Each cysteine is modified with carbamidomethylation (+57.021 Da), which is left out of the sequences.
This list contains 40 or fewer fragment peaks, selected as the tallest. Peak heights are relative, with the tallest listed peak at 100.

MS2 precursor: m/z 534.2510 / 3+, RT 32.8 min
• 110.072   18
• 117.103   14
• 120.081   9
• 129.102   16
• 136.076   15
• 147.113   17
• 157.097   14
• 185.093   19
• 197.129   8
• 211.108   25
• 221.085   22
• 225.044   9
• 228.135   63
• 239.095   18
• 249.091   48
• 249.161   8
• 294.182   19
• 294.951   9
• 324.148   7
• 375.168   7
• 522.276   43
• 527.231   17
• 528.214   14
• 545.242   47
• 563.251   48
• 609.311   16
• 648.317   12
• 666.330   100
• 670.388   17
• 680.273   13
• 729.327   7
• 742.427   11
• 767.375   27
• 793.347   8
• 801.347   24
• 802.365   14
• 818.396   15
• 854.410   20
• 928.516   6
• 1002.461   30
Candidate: VQM(ox)TSPSSTGSPMFK
P(correct): 99%
Mods: oxidation on M3; Monoisotopic mass: 1599.7273 Da; Precursor mass error: +2.4 ppm; Matched intensity: 65%; Backbone bonds with an ion: 10 of 14; Observed mass: 1599.731 Da; Stretches of unproven order: V1-Q2, T4-S5, P6-S7, P12-M13
What each peak is: imm. F = 120.08 | y1-H2O = 129.10 | y1 = 147.11 | int. SP-CO = 157.10 | int. SP = 185.09 | b2-NH3 = 211.11 | b2 = 228.14 | int. M(ox)T = 249.09 | y2 = 294.18 | b3 = 375.17 | y4 = 522.28 | b5-H2O = 545.24 | b5 = 563.25 | y5 = 609.31 | y6-H2O = 648.32 | y6 = 666.33 | b7-H2O = 729.33 | y7 = 767.38 | y8 = 854.41

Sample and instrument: The biological source of the sample is Homo sapiens. The peptides come from proteins digested with trypsin. Fragmentation = HCD.